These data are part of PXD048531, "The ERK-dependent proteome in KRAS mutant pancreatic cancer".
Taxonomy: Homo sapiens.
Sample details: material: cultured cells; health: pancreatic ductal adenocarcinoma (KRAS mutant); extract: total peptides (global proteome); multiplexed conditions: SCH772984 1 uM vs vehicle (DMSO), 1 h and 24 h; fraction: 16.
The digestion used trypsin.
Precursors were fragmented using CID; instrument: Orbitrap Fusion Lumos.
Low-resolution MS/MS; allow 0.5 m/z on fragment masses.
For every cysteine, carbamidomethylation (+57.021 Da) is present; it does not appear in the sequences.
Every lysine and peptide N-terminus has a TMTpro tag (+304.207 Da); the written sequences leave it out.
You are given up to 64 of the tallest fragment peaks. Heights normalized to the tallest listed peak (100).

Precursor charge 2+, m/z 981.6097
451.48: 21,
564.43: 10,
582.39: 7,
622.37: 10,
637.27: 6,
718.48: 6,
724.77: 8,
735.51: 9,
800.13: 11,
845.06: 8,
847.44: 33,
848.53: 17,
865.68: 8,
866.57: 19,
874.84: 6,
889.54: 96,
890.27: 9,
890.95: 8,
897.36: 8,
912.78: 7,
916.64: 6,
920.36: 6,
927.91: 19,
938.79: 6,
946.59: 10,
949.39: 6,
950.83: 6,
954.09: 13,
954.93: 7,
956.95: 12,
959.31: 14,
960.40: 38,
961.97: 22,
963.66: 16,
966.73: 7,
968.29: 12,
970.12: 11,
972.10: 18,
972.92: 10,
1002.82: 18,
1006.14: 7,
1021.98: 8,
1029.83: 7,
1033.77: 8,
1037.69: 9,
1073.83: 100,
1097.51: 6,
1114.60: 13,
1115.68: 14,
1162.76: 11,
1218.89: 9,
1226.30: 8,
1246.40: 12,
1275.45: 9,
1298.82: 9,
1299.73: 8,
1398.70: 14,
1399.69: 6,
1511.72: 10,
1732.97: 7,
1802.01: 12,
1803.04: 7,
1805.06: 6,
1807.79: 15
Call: ATLQEILPEVLK, probability 0.99
Modified residues: only the fixed ones
Chemical formula: C78[13C]14H158N16[15N]4O25
Error: -0.5 ppm
Cleavages seen: 6 of 11
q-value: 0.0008
Observed mass: 1961.205 Da
Fragment annotation:
  451.48 y1
  564.43 y2
  889.54 y5
  1002.82 y6
  1115.68 y7
  718.48 b4
  847.44 b5
  960.40 b6
  1073.83 b7
  1398.70 b10
  1511.72 b11
  1097.51 y7-H2O
  848.53 b5 M+1
  1399.69 b10 M+1